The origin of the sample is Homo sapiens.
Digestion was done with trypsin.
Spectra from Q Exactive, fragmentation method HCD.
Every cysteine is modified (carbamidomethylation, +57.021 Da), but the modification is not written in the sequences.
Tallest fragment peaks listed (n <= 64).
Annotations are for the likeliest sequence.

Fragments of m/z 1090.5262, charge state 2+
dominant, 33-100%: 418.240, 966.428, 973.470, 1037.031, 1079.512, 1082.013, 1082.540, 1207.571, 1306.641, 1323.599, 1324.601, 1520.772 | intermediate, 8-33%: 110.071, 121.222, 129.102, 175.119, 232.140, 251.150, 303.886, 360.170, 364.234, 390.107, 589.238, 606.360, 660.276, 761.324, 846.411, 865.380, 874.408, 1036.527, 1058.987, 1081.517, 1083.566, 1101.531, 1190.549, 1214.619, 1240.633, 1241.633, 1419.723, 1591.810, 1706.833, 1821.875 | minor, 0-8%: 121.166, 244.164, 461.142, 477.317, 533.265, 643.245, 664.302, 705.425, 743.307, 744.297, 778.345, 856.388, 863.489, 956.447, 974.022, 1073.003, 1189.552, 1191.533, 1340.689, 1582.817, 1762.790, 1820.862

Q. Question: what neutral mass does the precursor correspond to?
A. Using (m/z − 1.00728) × 2, the mass is 2179.038 Da.

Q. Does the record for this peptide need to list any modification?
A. Modifications to report: none.

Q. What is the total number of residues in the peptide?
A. Its length is 20 residues.

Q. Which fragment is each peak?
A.
175.12 y1
232.14 y2
360.17 b3
390.11 int(CND)
418.24 y4
461.14 int(ACND)
533.27 y5
589.24 b5
643.25 b6-NH3
660.28 b6
664.30 y6
743.31 b7-H2O
744.30 b7-NH3
761.32 b7
778.35 y7
846.41 a8
856.39 b8-H2O
865.38 y8
874.41 b8
956.45 b9-NH3
966.43 y9
973.47 b9
1079.51 y10
1081.52 parent-H2O²⁺
1082.01 parent-NH3²⁺
1101.53 b10
1189.55 y11-H2O
1190.55 y11-NH3
1207.57 y11
1214.62 b11
1306.64 y12
1419.72 y13
1520.77 y14
1591.81 y15
1706.83 y16
1820.86 y17
1821.88 y17+i

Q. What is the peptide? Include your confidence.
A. KACNDATLVQITSNMDSVGR
Match confidence: firm, 99%

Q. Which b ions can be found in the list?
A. b3, b5, b6, b7, b8, b9, b10 and b11.